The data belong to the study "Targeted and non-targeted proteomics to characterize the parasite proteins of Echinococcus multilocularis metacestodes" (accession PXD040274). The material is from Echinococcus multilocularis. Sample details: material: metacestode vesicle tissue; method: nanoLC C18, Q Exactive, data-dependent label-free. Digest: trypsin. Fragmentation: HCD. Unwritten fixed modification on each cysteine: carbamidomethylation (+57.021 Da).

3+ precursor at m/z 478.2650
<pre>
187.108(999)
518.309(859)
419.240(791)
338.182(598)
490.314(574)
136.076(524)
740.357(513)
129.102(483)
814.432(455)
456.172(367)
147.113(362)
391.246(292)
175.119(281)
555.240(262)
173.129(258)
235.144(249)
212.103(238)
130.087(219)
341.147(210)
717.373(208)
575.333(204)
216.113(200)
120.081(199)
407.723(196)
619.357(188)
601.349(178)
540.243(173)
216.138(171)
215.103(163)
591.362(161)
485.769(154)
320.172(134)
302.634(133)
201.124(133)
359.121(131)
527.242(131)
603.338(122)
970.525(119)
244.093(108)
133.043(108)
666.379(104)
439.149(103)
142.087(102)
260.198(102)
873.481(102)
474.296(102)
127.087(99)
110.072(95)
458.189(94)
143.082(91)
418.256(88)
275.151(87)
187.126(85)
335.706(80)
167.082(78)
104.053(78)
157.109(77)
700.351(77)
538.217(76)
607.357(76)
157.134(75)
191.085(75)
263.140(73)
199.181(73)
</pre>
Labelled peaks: [(147.113, "y1 +K"), (260.198, "y2 +I"), (474.296, "y4 +DV"), (603.338, "y5 +E"), (717.373, "y6 +N"), (814.432, "y7 +P"), (407.723, "y7 2+"), (320.172, "b2 +RY"), (419.240, "b3 +V"), (518.309, "b4 +V"), (619.357, "b5 +T"), (129.102, "y1-H2O"), (130.087, "y1-NH3"), (700.351, "y6-NH3"), (601.349, "b5-H2O"), (391.246, "a3"), (490.314, "a4"), (591.362, "a5"), (341.147, "internal PNE"), (359.121, "internal NED"), (456.172, "internal PNED"), (458.189, "internal NEDV"), (555.240, "internal PNEDV"), (136.076, "Y immonium")]
ID: RYVVTPNEDVIK (confident, 99%)
PTMs: none; Molecular formula: C64H105N17O20; Theoretical neutral mass: 1431.7722 Da; Share of listed intensity explained: 51%; Source protein: Vesicle associated membrane protein vamp (EmuJ_001122200, A0A068YJK7); Residues: 174-185; Taxon: Echinococcus multilocularis